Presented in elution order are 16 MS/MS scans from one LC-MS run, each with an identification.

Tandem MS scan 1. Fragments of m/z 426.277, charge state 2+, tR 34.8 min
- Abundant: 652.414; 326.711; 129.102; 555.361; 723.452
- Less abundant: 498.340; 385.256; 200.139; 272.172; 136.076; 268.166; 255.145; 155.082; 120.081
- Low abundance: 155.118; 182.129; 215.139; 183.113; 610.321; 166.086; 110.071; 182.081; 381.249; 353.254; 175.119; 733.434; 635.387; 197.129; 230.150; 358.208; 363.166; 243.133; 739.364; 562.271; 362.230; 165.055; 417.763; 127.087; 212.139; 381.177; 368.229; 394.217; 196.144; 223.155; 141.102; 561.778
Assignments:
127.09	int. PG-CO
155.08	int. PG
175.12	y1
182.13	b2-H2O
183.11	b2-NH3
200.14	b2
255.15	y2-NH3
268.17	int. PGI
272.17	y2
326.71	y6(2+)
362.23	y7(2+)
368.23	y3-NH3
381.25	int. PGII
385.26	y3
417.76	prec-NH3(2+)
498.34	y4
555.36	y5
635.39	y6-NH3
652.41	y6
723.45	y7
Top candidate: KAPGIIPR
Probability: 98%
Other candidates: none
Bonds covered: 7 of 7; Neutral mass: 850.539 Da

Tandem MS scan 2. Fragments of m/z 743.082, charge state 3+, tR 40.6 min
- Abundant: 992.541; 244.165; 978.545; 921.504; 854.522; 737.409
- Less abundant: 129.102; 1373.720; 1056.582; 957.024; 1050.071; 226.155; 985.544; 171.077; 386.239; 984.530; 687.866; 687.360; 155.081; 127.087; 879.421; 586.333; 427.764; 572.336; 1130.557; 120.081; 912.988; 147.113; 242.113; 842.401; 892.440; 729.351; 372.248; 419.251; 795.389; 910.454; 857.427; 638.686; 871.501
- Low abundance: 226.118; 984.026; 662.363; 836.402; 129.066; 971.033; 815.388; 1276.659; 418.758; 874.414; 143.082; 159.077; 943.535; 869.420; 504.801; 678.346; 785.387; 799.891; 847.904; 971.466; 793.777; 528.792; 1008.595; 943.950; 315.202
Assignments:
127.09	int. PG-CO
129.10	y1-H2O
143.08	int. AA
147.11	y1
155.08	int. PG
226.12	int. QP
226.16	y2-H2O
244.17	y2
315.20	y3
386.24	y4
418.76	b7-H2O(2+)
419.25	b7-NH3(2+)
427.76	b7(2+)
504.80	b9(2+)
528.79	y10(2+)
586.33	b10(2+)
687.36	y13(2+)
687.87	y13(2+)+i
737.41	prec-NH3(3+)
854.52	b7
857.43	y16-NH3(2+)
871.50	y8
912.99	b16-NH3(2+)
921.50	b16(2+)
957.02	b17(2+)
984.03	b18-NH3(2+)
984.53	b18-NH3(2+)+i
985.54	y9
992.54	b18(2+)
1008.60	b9
1050.07	y19(2+)
1056.58	y10
1276.66	y12
1373.72	y13
Top candidate: KVRIQTQPGYANTLRDAAPK
Probability: 99%
Other candidates: none
Bonds covered: 11 of 19; Neutral mass: 2226.224 Da

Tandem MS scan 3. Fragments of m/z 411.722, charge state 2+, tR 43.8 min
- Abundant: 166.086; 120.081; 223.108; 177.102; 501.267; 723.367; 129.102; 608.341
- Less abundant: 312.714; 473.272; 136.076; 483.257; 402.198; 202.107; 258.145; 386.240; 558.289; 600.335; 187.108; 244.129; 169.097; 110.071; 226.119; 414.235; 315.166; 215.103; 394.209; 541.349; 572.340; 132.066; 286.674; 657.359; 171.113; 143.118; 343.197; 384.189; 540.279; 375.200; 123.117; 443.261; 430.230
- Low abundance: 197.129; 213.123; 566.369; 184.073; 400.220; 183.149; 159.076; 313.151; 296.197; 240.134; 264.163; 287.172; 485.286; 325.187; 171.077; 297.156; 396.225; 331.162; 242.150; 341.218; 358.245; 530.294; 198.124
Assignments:
120.08	imm. F
143.12	int. AV-CO
159.08	int. SA
166.09	y1
171.11	int. AV
187.11	a2
215.10	b2
223.11	y2
240.13	int. SAV-H2O
244.13	int. DK
258.15	int. SAV
287.17	int. KSA
313.15	int. DKS-H2O
315.17	int. SAVG
325.19	b3-H2O
331.16	int. DKS
343.20	b3
375.20	y4-H2O
386.24	int. KSAV
402.20	int. DKSA
430.23	b4
473.27	a5
483.26	b5-H2O
501.27	b5
572.34	a6
600.34	b6
608.34	y6
657.36	b7
723.37	y7
Top candidate: VDKSAVGF
Probability: 99%
Other candidates: none
Bonds covered: 7 of 7; Neutral mass: 821.429 Da

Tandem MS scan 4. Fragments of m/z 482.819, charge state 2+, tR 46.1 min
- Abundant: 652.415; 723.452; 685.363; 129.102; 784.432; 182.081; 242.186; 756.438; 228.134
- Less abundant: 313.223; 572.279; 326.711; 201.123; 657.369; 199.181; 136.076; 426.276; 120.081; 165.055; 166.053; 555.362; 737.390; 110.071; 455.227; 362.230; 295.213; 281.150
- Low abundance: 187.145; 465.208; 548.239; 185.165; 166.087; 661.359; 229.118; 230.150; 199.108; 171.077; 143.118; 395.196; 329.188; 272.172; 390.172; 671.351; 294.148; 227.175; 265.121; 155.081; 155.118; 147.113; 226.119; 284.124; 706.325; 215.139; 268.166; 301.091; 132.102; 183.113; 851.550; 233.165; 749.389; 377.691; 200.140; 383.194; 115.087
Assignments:
226.12	int. APG
242.19	b2
268.17	int. PGI
272.17	y2
295.21	b3-H2O
313.22	b3
326.71	y6(2+)
362.23	y7(2+)
426.28	y8(2+)
555.36	y5
652.42	y6
723.45	y7
851.55	y8
Top candidate: LKAPGIIPR
Probability: 90%
Other candidates: none
Bonds covered: 5 of 8; Neutral mass: 963.623 Da

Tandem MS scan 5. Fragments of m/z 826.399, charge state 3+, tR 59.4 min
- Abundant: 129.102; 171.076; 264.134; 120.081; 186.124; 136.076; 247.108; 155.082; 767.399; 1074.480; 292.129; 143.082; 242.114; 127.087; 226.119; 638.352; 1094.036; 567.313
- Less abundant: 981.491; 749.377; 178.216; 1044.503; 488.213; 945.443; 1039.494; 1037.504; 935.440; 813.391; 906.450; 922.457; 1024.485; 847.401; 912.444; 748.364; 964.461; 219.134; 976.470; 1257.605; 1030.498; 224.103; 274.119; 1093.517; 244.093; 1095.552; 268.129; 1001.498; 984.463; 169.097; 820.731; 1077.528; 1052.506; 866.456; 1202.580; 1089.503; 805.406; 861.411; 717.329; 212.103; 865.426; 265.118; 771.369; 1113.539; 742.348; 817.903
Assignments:
136.08	imm. Y
219.13	y2
264.13	a2
274.12	b2-H2O
292.13	b2
488.21	b4-H2O
567.31	y5
638.35	y6
717.33	b6-H2O
749.38	y7-H2O
767.40	y7
805.41	y14-H2O(2+)
820.73	prec-NH3(3+)
847.40	b14-NH3(2+)
866.46	y8
922.46	y16(2+)
945.44	b8-H2O
984.46	b17(2+)
1039.49	b18-H2O(2+)
1074.48	b9-H2O
1077.53	y10-NH3
1093.52	y19(2+)
1202.58	b10-H2O
1257.61	y11
Top candidate: QYVDQTDLEKYNNVEAGKYTV
Probability: 90%
Other candidates: none
Bonds covered: 9 of 20; Neutral mass: 2476.175 Da

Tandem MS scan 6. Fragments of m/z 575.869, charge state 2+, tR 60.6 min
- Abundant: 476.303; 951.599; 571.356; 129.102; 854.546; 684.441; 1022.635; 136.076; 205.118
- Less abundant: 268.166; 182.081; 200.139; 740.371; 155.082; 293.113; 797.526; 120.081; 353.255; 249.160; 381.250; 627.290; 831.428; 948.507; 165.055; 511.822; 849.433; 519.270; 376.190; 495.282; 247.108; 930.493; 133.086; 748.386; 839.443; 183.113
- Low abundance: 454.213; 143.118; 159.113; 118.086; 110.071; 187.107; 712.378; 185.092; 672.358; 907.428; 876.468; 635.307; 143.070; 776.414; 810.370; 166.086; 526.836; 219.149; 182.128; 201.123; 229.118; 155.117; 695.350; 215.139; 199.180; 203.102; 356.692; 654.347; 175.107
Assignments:
118.09	y1
155.08	int. PG
182.13	b2-H2O
183.11	b2-NH3
187.11	y2-H2O
200.14	b2
201.12	int. IS
205.12	y2
268.17	int. PGI
381.25	int. PGII
476.30	y9(2+)
511.82	y10(2+)
571.36	y5
684.44	y6
797.53	y7
854.55	y8
951.60	y9
1022.64	y10
Top candidate: KAPGIIPRISV
Probability: 99%
Other candidates: none
Bonds covered: 8 of 10; Neutral mass: 1149.723 Da

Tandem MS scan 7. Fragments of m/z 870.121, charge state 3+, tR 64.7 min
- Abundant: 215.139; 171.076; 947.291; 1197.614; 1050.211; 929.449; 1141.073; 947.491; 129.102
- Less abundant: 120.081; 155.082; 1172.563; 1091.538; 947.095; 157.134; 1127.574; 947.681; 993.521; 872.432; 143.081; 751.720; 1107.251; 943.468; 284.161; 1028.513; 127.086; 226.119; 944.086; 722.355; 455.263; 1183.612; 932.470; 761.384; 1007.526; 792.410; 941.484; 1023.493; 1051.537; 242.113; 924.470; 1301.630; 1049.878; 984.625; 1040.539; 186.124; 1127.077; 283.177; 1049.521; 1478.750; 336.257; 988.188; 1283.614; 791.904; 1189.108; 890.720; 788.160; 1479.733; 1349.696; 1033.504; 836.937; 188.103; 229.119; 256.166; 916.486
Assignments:
120.08	imm. F
157.13	a2
215.14	y2
941.48	b17(2+)
1091.54	b20(2+)
1141.07	b21(2+)
1189.11	b22-NH3(2+)
1197.61	b22(2+)
1349.70	b12
1478.75	b13
Top candidate: AINSYTRSKAAWEAGKFGNEVIPV
Probability: 90%
Other candidates: none
Bonds covered: 6 of 23; Neutral mass: 2607.341 Da

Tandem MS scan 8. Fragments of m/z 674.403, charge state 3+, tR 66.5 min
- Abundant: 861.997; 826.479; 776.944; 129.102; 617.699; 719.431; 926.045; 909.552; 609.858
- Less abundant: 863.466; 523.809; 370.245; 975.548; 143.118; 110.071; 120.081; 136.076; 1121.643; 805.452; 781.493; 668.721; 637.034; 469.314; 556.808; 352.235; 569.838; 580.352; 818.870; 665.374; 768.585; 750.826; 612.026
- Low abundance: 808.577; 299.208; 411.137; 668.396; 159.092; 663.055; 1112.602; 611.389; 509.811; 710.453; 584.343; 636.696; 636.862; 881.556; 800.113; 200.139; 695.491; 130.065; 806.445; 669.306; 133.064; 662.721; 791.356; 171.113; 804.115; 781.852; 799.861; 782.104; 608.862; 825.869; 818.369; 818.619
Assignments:
143.12	a2
171.11	b2
200.14	int. KA
299.21	b3
352.24	b4-H2O
370.25	b4
469.31	b5
569.84	y10(2+)
584.34	b6
617.70	y17(3+)
668.40	prec-H2O(3+)
668.72	prec-NH3(3+)
719.43	y13(2+)
776.94	y14(2+)
826.48	y15(2+)
862.00	y16(2+)
926.05	y17(2+)
1121.64	y10-NH3
Top candidate: GIKAVDSLVPIGRGQRELI
Probability: 90%
Other candidates: none
Bonds covered: 6 of 18; Neutral mass: 2020.187 Da
Apparently also in the isolation window: RLVLEVAQHLGESTVRTI/3 at m/z 674.39, with b5 611.39, b6 710.45, b7 781.49, b8 909.55, y9 975.55, y10 1112.60

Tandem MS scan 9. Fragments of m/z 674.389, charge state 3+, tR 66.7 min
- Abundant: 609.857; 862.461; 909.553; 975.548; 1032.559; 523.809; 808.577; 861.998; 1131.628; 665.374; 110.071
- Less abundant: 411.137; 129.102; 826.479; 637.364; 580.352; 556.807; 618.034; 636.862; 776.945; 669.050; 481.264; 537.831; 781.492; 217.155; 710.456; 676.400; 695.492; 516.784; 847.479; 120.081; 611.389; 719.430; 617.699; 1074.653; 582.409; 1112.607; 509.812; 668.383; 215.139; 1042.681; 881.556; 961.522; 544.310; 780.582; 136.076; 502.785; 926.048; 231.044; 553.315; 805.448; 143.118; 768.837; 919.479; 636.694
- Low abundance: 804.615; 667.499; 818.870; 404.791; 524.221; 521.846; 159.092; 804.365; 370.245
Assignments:
110.07	imm. H
215.14	y2-H2O
523.81	b9(2+)
556.81	y10(2+)
580.35	b10(2+)
611.39	b5
668.38	prec-H2O(3+)
676.40	y6
710.46	b6
781.49	b7
805.45	y7
862.46	y8
881.56	a8
909.55	b8
975.55	y9
1112.61	y10
Top candidate: RLVLEVAQHLGESTVRTI
Probability: 90%
Other candidates: none
Bonds covered: 8 of 17; Neutral mass: 2020.145 Da

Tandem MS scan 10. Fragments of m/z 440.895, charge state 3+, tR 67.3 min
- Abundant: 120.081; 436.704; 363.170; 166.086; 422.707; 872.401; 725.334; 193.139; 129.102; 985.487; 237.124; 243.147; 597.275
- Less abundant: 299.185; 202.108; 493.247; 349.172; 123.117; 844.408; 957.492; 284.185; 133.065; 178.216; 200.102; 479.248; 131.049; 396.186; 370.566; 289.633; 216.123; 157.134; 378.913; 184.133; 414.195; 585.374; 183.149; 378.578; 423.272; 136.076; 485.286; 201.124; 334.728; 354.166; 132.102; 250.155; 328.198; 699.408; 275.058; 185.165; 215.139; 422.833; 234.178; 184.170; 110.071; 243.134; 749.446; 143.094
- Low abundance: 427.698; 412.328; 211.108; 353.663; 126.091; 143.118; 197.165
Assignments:
110.07	imm. H
120.08	imm. F
166.09	y1
237.12	y2
354.17	b6-H2O(2+)
363.17	b6(2+)
427.70	b7-H2O(2+)
436.70	b7(2+)
493.25	b8(2+)
597.28	b5
725.33	b6
844.41	a7
872.40	b7
957.49	a8
985.49	b8
Top candidate: RTHSDQFLVAF
Probability: 95%
Other candidates: none
Bonds covered: 6 of 10; Neutral mass: 1319.663 Da

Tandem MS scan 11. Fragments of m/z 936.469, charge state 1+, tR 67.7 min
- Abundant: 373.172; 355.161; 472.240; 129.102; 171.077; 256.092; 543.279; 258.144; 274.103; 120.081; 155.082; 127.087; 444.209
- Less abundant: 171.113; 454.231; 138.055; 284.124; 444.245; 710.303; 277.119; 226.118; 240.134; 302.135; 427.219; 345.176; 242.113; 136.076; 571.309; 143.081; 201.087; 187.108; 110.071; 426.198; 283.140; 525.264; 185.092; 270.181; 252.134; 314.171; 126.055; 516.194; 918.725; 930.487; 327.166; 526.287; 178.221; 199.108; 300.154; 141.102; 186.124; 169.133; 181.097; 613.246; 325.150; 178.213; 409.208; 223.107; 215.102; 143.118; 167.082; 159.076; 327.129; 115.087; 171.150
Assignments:
120.08	imm. F
187.11	a2
215.10	b2
240.13	int. SAV-H2O
256.09	int. DSA-H2O
258.14	int. SAV
270.18	int. AVV
274.10	int. DSA
277.12	y2-H2O
300.15	int. VAE
302.14	b3
345.18	a4
355.16	b4-H2O
373.17	b4
444.25	a5
454.23	b5-H2O
472.24	b5
571.31	b6
Top candidate: VDSAVVAEF
Probability: 90%
Other candidates: none
Bonds covered: 5 of 8; Neutral mass: 935.462 Da

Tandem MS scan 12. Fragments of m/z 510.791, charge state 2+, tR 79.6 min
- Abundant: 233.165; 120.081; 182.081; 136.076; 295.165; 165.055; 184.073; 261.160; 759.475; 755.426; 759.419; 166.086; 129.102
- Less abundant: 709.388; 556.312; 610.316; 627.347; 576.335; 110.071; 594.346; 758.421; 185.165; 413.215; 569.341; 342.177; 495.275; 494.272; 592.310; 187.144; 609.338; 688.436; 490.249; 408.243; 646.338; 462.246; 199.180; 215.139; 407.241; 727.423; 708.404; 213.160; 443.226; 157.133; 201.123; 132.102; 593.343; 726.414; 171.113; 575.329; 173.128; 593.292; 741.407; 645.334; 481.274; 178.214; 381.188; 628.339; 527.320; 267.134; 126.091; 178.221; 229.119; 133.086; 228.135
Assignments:
136.08	imm. Y
182.08	y1
187.14	a2
215.14	b2
295.17	y2
342.18	int. LNN
413.22	int. NNLA
443.23	b4
556.31	b5
609.34	b6-H2O
610.32	b6-NH3
627.35	b6
708.40	b7-H2O
709.39	b7-NH3
726.41	b7
Top candidate: TLNNLAVLY
Probability: 95%
Other candidates: none
Bonds covered: 6 of 8; Neutral mass: 1019.567 Da

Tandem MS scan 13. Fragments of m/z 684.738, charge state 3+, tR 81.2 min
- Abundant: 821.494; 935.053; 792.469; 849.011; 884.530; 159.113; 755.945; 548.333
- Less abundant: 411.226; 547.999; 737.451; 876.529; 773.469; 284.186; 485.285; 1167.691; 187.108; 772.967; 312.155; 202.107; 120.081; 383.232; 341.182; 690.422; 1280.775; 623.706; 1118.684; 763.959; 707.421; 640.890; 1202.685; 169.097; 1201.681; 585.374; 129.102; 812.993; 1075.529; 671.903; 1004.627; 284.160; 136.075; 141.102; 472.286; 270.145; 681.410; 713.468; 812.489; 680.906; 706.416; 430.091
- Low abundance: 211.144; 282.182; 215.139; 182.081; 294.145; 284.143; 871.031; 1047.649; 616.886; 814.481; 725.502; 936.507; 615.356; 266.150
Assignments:
282.18	int. PAL
284.16	a3
294.15	b3-H2O
312.16	b3
383.23	a4
411.23	b4
671.90	y12-H2O(2+)
680.91	y12(2+)
681.41	y12(2+)+i
725.50	y6
737.45	y13(2+)
763.96	y14-H2O(2+)
772.97	y14(2+)
773.47	y14(2+)+i
812.49	y15-H2O(2+)
812.99	y15-NH3(2+)
821.49	y15(2+)
871.03	y16(2+)
1047.65	y9
1118.68	y10
Top candidate: [Gln->pyro-Glu]-QSIVPALEIANAHRKPLVI
Probability: 90%
Other candidates: none
Bonds covered: 8 of 18; Neutral mass: 2051.192 Da

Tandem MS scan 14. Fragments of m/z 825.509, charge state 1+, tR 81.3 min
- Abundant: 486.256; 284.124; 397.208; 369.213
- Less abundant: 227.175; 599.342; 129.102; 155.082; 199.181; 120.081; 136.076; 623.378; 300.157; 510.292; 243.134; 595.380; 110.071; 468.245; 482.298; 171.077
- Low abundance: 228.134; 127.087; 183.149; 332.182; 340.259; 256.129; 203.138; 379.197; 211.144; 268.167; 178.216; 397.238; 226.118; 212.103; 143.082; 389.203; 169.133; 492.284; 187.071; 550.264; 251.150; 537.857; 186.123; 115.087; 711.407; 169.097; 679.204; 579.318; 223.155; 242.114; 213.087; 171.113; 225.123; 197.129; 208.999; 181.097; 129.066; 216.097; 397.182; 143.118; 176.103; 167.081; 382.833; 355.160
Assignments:
199.18	a2
203.14	y2
227.18	b2
268.17	int. LPG
284.12	int. PGE
300.16	int. GEL
332.18	y3
340.26	b3
389.20	y4
397.21	int. LPGE
468.25	y5-H2O
486.26	y5
595.38	a6
599.34	y6
623.38	b6
Top candidate: LLLPGELA
Probability: 90%
Other candidates: none
Bonds covered: 5 of 7; Neutral mass: 824.502 Da

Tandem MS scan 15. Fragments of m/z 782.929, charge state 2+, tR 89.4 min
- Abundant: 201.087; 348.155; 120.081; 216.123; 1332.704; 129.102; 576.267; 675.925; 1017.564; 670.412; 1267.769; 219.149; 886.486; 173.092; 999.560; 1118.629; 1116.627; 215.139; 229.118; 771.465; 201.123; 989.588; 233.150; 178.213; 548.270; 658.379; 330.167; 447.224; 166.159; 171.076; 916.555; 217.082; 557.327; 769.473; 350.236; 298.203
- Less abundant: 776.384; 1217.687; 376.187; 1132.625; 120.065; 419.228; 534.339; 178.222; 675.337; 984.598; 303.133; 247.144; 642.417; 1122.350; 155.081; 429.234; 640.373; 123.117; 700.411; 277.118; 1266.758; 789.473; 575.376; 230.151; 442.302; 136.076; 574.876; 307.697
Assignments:
120.07	y1
120.08	imm. F
173.09	a2
201.09	b2
201.12	int. VT
215.14	y2-H2O
217.08	int. TD
219.15	int. FV-CO
229.12	int. VE
230.15	int. TK
233.15	y2
247.14	int. FV
277.12	int. EF
330.17	y3-H2O
348.16	b3
376.19	int. EFV
419.23	a4
429.23	int. VEVT
442.30	int. VTKL
447.22	b4
548.27	a5
576.27	b5
675.34	b6
771.47	y7-H2O
776.38	b7
789.47	y7
989.59	y9
999.56	b9-H2O
1017.56	b9
1116.63	b10
1118.63	y10
1217.69	b11
1332.70	b12
Top candidate: AEFVEVTKLVTDLT
Probability: 99%
Other candidates: none
Bonds covered: 11 of 13; Neutral mass: 1563.843 Da

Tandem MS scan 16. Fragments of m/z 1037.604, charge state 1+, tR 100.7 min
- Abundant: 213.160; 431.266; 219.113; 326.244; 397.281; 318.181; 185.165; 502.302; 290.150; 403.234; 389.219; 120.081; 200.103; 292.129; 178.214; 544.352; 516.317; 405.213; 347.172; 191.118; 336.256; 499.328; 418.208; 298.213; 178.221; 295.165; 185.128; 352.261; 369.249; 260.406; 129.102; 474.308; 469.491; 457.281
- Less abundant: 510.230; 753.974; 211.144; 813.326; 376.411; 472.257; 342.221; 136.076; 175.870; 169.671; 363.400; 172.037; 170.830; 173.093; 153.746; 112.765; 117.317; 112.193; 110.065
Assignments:
120.08	imm. F
136.08	imm. Y
185.17	a2
213.16	b2
290.15	int. AFA
295.17	y2
298.21	int. LIA
326.24	b3
347.17	int. FAQ
397.28	b4
403.23	int. IAFA
405.21	y3-H2O
418.21	int. AFAQ
544.35	b5
Top candidate: VLIAFAQYL
Probability: 90%
Other candidates: none
Bonds covered: 5 of 8; Neutral mass: 1036.597 Da

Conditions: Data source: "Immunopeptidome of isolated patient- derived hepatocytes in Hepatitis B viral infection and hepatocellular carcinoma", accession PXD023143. The sample originates from Homo sapiens. The study maps HLA class I peptides presented by primary hepatocytes isolated from liver tissue of patients with HBV infection and/or hepatocellular carcinoma, to find HBV-derived and tumour-associated antigen peptides for immunotherapy. Hepatocytes from tumour-free and tumour tissues were isolated without perfusion, HLA-I complexes were immunoprecipitated, and the eluted peptides were identified by LC-MS/MS. The sample: extract: HLA-I bound peptides (immunoprecipitation). Digestion protocol: none (no protease). Instrument and fragmentation method: Orbitrap Fusion Lumos, HCD.